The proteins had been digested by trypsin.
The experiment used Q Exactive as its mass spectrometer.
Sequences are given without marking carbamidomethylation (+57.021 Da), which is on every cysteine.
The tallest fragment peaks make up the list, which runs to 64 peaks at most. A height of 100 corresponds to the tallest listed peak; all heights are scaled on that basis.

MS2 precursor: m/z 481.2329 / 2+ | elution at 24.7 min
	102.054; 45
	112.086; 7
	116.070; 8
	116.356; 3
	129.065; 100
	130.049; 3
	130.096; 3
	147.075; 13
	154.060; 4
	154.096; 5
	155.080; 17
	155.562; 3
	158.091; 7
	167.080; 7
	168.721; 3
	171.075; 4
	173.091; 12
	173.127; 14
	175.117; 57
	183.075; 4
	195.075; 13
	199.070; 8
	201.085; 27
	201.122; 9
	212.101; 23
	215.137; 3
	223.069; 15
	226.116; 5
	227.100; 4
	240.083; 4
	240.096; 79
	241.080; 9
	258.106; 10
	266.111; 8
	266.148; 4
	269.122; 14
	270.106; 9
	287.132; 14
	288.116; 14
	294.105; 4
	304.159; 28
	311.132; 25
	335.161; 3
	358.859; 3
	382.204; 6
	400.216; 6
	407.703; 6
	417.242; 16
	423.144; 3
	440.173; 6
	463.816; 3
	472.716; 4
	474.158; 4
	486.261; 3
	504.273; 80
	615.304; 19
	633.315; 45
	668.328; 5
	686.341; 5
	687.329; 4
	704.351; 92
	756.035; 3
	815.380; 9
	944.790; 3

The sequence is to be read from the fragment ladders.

Since the precursor at m/z 481.2329 has charge 2+, its neutral mass is 960.451 Da.

Reading from the C-terminal end, the y series starts at water plus a proton (19.018):
y1 175.117: +156.099 = R
y2 304.159: +129.042 = E
y3 417.242: +113.083 = L/I
y4 504.273: +87.031 = S
y5 633.315: +129.042 = E
y6 704.351: +71.036 = A
Mass difference, last y ion to MH+: 257.11 = maybe A + W, or E + Q; order not shown

From these steps alone: (257.11 Da)AESLER. Mass does not tell L from I, so L stands for either.

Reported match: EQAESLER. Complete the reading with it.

257.11 = EQ (calculated 257.101)
The peptide's calculated mass is 960.451 Da.

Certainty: almost certain
Explained peaks: y1 = 175.117 | y2 = 304.159 | y3 = 417.242 | y4 = 504.273 | y5 = 633.315 | y6 = 704.351 | b2 = 258.106 | y1-NH3 = 158.091 | y2-NH3 = 287.132 | y3-NH3 = 400.216 | y4-H2O = 486.261 | y5-H2O = 615.304 | y6-H2O = 686.341 | y6-NH3 = 687.329 | y7-NH3 = 815.380 | y7-H2O++ = 407.703 | b2-H2O = 240.096 | b2-NH3 = 241.080 | b3-H2O = 311.132 | b4-H2O = 440.173 | a1 = 102.054 | precursor-NH3++ = 472.716 | int AE-CO = 173.091 | int SL-CO = 173.127 | int AE-H2O = 183.075 | int AE = 201.085 | int SL = 201.122 | int AES-H2O = 270.106 | int AES = 288.116 | imm(R-NH3) = 112.086